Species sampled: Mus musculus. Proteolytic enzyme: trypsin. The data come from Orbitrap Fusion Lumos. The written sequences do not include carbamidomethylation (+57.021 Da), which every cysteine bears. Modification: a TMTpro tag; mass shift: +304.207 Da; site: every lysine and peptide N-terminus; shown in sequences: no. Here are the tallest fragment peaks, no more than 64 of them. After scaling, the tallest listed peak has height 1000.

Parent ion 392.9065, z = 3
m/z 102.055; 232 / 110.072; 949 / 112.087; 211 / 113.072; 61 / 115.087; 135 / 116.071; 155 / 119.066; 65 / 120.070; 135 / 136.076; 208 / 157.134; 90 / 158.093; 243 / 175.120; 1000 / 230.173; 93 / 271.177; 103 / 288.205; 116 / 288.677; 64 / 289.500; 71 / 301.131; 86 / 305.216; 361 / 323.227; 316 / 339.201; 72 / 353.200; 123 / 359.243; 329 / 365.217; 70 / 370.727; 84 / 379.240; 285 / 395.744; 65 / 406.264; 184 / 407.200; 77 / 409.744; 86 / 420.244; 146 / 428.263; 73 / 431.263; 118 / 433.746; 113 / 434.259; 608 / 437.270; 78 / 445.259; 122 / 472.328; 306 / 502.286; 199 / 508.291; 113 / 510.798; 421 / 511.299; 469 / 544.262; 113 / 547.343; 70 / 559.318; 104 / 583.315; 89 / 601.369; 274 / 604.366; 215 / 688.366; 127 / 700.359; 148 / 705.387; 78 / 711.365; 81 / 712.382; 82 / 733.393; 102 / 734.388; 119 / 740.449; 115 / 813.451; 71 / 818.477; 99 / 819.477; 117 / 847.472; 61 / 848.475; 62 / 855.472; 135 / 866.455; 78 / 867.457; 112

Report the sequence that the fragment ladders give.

Converting the precursor at m/z 392.9065 (3+) to neutral mass gives 1175.698 Da.

y ions: C-terminus first, starting mass water plus a proton (19.018):
y1 175.120: +156.102 = R
y2 288.205: +113.085 = L/I
y3 359.243: +71.038 = A
y4 472.328: +113.085 = L/I
y5 601.369: +129.041 = E
From the last y ion up to MH+: 575.34 = possibly D + R, after taking off the terminal +304.21

From a start of one proton (1.007), the b ions read from the N-terminal end:
b1 420.244: +419.237 = D with the terminal +304.21
b3 705.387: +285.143 = possibly E + R, or V + W
b4 818.477: +113.090 = L/I
Remainder from the last b ion to MH+ minus water: 340.22 = a gap of unknown composition

From b 420.244, y 601.369 and the neutral mass: 156.10 = R

Peptide matched to the spectrum: DRELALR, computed mass 1175.695 Da. The masses do not tell L from I, so that choice is not read from the ladders.

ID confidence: 99%
Fragment ions: 175.120 (y1), 305.216 (tag ion), 359.243 (y3), 472.328 (y4), 379.240 (y6²⁺), 601.369 (y5), 158.093 (y1-NH3), 102.055 (E immonium), 112.087 (R-NH3 immonium), 420.244 (b1), 688.366 (b3-NH3), 353.200 (b3²⁺), 445.259 (b5²⁺), 288.205 (y2), 740.449 (y6-NH3), 559.318 (b2-NH3), 271.177 (y2-NH3), 818.477 (b4), 409.744 (b4²⁺), 370.727 (y6-NH3²⁺), 705.387 (b3), 288.677 (b2²⁺)